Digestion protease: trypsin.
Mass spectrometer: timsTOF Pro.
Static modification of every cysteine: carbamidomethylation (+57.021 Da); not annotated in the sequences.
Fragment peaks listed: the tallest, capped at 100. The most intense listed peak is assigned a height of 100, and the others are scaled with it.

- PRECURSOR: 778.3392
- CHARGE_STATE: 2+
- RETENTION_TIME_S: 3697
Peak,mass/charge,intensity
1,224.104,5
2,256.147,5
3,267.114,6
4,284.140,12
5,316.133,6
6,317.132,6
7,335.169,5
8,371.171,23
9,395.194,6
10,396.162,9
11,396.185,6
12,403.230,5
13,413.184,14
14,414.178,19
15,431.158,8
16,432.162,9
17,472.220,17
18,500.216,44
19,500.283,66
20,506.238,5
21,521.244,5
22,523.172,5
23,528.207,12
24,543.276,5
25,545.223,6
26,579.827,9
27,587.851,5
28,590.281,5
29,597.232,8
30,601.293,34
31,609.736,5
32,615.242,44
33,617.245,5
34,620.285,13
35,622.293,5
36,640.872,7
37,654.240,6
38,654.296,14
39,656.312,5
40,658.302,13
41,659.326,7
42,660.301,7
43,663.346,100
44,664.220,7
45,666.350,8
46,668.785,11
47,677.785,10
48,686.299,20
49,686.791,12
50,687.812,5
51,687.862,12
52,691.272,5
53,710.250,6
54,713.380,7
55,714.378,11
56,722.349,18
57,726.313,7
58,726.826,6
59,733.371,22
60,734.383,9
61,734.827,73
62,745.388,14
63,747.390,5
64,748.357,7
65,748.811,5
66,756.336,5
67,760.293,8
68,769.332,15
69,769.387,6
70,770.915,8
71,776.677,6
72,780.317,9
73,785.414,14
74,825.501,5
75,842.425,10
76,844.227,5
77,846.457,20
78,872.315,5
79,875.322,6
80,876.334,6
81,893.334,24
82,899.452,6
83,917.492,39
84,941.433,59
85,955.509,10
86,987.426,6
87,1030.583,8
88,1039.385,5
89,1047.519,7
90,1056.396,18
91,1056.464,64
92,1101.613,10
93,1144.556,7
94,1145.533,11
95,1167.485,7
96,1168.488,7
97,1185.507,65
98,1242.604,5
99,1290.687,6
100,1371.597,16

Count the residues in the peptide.
Length: 12 residues.

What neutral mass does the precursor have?
Subtract 1.00728 from the m/z and multiply the result by 2: 1554.664 Da.

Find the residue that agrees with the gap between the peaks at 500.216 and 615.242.
Gap of 115.026 observed, consistent with residue mass 115.027 for aspartate (D).

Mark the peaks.
403.230 y3 +LDR
500.283 y4 +P
663.346 y5 +Y
941.433 y7 +YD
1056.464 y8 +D
1185.507 y9 +E
1371.597 y10 +W
686.299 y10 2+
734.827 y11 2+ +P
371.171 b3 +SPW
500.216 b4 +E
615.242 b5 +D
893.334 b7 +YD
1056.396 b8 +Y
1167.485 y9-H2O
1168.488 y9-NH3
677.785 y10-NH3 2+
726.313 y11-NH3 2+
597.232 b5-H2O
760.293 b6-H2O
875.322 b7-H2O
472.220 a4
769.332 precursor-H2O 2+
256.147 int(PW-CO)
284.140 int(PW)
413.184 int(PWE)
431.158 int(WED)
528.207 int(PWED)
691.272 int(PWEDY)

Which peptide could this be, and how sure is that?
* SPWEDYDYPLDR	99%

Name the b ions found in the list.
b3, b4, b5, b7 and b8.

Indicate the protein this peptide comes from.
Uncharacterized protein (EDS130_LOCUS6345, A0A813V0Y0, Adineta ricciae), residues 85 to 96; number of other genes with the same peptide: 2.

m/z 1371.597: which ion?
The identity of the m/z 1371.597 peak is y10: the last 10 residues (WEDYDYPLDR), charge 1+.

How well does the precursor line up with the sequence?
Expected m/z 778.3386; deviation +0.7 ppm.